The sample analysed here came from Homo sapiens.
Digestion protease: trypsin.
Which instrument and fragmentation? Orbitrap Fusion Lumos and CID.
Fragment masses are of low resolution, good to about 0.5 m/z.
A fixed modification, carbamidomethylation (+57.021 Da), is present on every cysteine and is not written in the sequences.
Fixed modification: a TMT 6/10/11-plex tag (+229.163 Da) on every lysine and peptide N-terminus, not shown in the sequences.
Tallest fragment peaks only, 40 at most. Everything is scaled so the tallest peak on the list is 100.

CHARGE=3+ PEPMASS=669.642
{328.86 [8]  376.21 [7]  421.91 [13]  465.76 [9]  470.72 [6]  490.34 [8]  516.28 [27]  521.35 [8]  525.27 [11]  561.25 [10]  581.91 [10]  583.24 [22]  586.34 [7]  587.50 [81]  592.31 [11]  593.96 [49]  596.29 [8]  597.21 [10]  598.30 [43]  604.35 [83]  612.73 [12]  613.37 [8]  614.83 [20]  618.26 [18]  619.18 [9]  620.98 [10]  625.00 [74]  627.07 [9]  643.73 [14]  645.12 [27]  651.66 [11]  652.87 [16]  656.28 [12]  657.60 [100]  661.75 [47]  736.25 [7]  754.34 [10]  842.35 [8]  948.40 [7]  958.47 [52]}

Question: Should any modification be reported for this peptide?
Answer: Yes, the peptide is modified: phosphorylation on S3 and phosphorylation on S9.

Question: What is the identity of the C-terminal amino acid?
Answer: Lysine, symbol K.

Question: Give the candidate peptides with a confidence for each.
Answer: FHS(ph)PSTTWS(ph)PNK (85%); else FHSPS(ph)TTWS(ph)PNK (5%)
These differ only in where the modification sits.

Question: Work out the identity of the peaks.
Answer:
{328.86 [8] [y4-H3PO4 2+]  376.21 [7] [y1]  421.91 [13] [y5-H3PO4 2+]  465.76 [9] [none]  470.72 [6] [y5 2+]  490.34 [8] [y2]  516.28 [27] [none]  521.35 [8] [y6 2+]  525.27 [11] [b7-H2O 2+]  561.25 [10] [none]  581.91 [10] [none]  583.24 [22] [b3-H3PO4]  586.34 [7] [none]  587.50 [81] [y3]  592.31 [11] [none]  593.96 [49] [none]  596.29 [8] [none]  597.21 [10] [none]  598.30 [43] [none]  604.35 [83] [none]  612.73 [12] [none]  613.37 [8] [none]  614.83 [20] [none]  618.26 [18] [b8-H2O 2+]  619.18 [9] [none]  620.98 [10] [none]  625.00 [74] [none]  627.07 [9] [none]  643.73 [14] [none]  645.12 [27] [none]  651.66 [11] [none]  652.87 [16] [none]  656.28 [12] [y4-H3PO4]  657.60 [100] [none]  661.75 [47] [b9-H3PO4 2+]  736.25 [7] [y4-H2O]  754.34 [10] [y4]  842.35 [8] [y5-H3PO4]  948.40 [7] [b6-H2O]  958.47 [52] [none]}